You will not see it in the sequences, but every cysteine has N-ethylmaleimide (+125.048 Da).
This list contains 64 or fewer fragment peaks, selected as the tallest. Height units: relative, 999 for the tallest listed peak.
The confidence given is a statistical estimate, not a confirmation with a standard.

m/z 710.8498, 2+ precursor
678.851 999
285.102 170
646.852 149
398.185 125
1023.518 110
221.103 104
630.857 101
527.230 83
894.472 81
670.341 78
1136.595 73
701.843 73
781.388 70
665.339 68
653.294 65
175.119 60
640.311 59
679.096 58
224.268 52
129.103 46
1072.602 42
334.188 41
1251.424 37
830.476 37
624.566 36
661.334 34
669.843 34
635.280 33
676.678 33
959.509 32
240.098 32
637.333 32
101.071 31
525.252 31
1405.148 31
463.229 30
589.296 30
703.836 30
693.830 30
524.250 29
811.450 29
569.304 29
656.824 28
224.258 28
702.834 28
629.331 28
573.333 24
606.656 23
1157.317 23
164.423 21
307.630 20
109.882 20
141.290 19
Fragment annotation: y1 +R = 175.119, y4 +TM[+15.9949]T = 524.250, y5 +E = 653.294, y6 +K = 781.388, y7 +L = 894.472, y8 +E = 1023.518, y9 +L = 1136.595, y10^2 +H = 637.333, b2 +M[+15.9949]H = 285.102, b3 +L = 398.185, b4 +E = 527.230, b5 +L = 640.311, y5-CH4SO = 589.296, y5-H2O = 635.280, y7-CH4SO = 830.476, y9-CH4SO = 1072.602, b2-CH4SO = 221.103, b3-CH4SO = 334.188, b4-CH4SO = 463.229, p-CH4SO^2 = 678.851, p-H2O^2 = 701.843
Match: M[+15.9949]HLELKETM[+15.9949]TR (0.99)
Molecular formula: C58H101N17O20S2 | Calculated monoisotopic mass: 1419.6850 Da | Source protein: LD21067p (PAPLA1, Q9VLS7) | Residues: 1831-1841 | Protein's organism: Drosophila melanogaster

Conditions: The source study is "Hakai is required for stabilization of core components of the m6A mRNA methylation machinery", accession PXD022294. Taxonomy: Drosophila melanogaster. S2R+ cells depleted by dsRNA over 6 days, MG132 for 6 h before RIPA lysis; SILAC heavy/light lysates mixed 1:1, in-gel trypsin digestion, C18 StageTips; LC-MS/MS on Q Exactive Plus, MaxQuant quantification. Experimental condition: strain: S2R+; material: cells; genotype: control knockdown (lacZ dsRNA). The digestion used trypsin. For these measurements the instrument was Q Exactive Plus and fragmentation was done by HCD.